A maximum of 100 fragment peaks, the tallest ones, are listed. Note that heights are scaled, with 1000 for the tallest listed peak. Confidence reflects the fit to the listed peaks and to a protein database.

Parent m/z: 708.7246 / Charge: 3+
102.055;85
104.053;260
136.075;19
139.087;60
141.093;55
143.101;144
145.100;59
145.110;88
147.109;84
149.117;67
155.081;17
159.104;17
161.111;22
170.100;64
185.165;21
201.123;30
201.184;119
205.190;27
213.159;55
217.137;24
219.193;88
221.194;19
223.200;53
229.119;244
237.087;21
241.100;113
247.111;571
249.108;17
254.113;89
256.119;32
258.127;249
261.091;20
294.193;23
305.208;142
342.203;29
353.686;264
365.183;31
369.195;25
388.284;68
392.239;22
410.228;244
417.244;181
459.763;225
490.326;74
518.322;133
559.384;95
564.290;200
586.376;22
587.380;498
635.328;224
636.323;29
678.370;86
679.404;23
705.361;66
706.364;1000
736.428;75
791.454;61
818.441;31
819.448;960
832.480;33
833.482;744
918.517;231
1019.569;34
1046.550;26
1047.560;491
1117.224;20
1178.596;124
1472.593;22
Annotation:
102.06  imm. E
104.05  imm. M
155.08  internal-PG
185.17  internal-IV-CO
201.12  internal-VE-CO
213.16  internal-IV
229.12  internal-VE
247.11  y2
261.09  internal-EM
305.21  intact tag
342.20  internal-IVE
392.24  b1
417.24  y5++
490.33  internal-GK[+304.2054]
564.29  b3
587.38  internal-PGK[+304.2054]
635.33  b4
678.37  a5
679.40  y3
706.36  b5
736.43  y4
791.45  a6
819.45  b6
833.48  y5
918.52  b7
1019.57  a8
1047.56  b8
1178.60  b9
Candidate sequences:
1. [+304.2054]-SGDAAIVEMIPGK[+304.2054]PM (0.99)
PTMs: an iTRAQ 8-plex tag on the N-terminus and an iTRAQ 8-plex tag on K13
Precursor error: -2.8 ppm
Explained intensity: 69%
Backbone bonds with an ion: 12 of 14
Organism: Ctenopharyngodon idella
Neutral mass: 2123.152 Da
Specificity: one end was not made by the enzyme
Residues the ladder does not order: G2-D3, P14-M15

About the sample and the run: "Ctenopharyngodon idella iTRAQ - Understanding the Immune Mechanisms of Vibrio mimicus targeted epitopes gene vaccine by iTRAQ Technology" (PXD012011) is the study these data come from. Sample source (organism): Ctenopharyngodon idella. Digestion enzyme: trypsin. Acquired on Q Exactive.